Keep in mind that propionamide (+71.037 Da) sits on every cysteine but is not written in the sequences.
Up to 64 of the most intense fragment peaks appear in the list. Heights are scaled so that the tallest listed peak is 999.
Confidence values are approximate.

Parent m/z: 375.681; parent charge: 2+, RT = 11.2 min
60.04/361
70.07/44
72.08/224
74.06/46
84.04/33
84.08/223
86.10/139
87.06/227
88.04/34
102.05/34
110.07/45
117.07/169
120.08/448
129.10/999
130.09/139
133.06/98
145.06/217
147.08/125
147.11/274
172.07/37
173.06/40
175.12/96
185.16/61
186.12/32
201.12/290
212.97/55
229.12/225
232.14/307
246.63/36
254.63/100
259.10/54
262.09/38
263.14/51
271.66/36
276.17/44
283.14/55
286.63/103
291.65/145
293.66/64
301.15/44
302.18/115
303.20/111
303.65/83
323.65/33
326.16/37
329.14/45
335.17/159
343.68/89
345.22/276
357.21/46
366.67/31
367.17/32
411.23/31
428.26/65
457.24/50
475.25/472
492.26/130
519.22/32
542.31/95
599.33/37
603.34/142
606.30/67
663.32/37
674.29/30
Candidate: SGNM(ox)LGR
Certainty: 99%
Modified residues: oxidation on M4
Formula: C28H51N11O11S
Calculated monoisotopic mass: 749.3490 Da
Explained intensity: 33%
Backbone bonds with an ion: 6 of 6
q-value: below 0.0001
Observed mass: 749.347 Da
Residues the ladder does not order: none
What each peak is: 175.12 y1 +R, 232.14 y2 +G, 345.22 y3 +L, 492.26 y4 +M(ox), 246.63 y4^2, 606.30 y5 +N, 303.65 y5^2, 663.32 y6 +G, 145.06 b2 +SG, 259.10 b3 +N, 519.22 b5 +M(ox)L, 428.26 y4-CH4SO, 542.31 y5-CH4SO, 271.66 y5-CH4SO^2, 599.33 y6-CH4SO, 323.65 y6-NH3^2, 60.04 a1, 117.07 a2, 343.68 precursor-CH4SO^2, 366.67 precursor-H2O^2, 367.17 precursor-NH3^2, 86.10 imm. L/I, 87.06 imm. N

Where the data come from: Organism of origin: Bos taurus. Recorded for this sample: strain: German Holstein; material: kidney cortex and medulla; medium: total mixed ration, 15% crude protein. Cleaved with trypsin. Mass spectrometer: Q Exactive HF.